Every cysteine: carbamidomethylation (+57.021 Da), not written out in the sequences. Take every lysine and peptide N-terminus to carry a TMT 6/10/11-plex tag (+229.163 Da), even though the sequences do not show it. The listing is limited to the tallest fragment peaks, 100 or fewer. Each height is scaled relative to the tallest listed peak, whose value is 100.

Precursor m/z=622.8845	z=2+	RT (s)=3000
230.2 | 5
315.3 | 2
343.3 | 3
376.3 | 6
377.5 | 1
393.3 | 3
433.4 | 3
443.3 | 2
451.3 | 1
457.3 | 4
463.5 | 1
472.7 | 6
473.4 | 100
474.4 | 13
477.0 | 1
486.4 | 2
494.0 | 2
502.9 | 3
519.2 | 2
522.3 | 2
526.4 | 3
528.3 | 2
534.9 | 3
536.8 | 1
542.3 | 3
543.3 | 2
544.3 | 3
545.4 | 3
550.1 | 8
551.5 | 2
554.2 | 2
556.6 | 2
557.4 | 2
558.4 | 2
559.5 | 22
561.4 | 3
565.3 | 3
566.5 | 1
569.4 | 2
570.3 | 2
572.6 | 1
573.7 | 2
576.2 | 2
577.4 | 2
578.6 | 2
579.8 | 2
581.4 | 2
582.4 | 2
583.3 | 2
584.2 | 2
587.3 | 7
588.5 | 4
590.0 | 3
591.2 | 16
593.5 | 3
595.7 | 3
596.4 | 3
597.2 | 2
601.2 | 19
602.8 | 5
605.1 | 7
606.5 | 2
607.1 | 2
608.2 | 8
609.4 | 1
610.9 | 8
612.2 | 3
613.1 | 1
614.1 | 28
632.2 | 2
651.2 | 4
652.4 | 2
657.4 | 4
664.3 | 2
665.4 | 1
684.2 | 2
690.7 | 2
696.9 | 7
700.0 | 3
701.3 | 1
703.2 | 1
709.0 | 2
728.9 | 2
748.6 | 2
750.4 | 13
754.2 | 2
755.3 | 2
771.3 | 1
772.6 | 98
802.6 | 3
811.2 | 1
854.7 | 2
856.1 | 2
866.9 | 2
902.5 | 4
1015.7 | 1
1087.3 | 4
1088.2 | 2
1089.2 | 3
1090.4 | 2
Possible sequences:
1. LNSIDPK [95%]
Mass error: +0.2 ppm
Cleavages seen: 6 of 6
Residues the ladder does not order: none
Peak identities: y(2) = 473.4, b(5) = 772.6, precursor-H2O^2 = 614.1, y(2) M+1 = 474.4, y(1) = 376.3, y(6) = 902.5, b(2) = 457.3, b(4) = 657.4, b(3) = 544.3, b(1) = 343.3, b(3)-H2O = 526.4, y(1) M+1 = 377.5

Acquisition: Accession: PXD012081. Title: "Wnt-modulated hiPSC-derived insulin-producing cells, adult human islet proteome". Sample: Homo sapiens. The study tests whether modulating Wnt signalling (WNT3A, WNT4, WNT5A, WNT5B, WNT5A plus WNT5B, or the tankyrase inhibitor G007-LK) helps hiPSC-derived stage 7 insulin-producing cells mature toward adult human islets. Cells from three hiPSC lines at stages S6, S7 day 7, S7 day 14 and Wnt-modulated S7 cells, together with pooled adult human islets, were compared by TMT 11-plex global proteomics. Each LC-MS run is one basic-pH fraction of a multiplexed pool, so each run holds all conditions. Protease used: trypsin. MS instrument: Orbitrap Fusion | fragmentation: CID. Fragment m/z values are accurate only to about 0.5.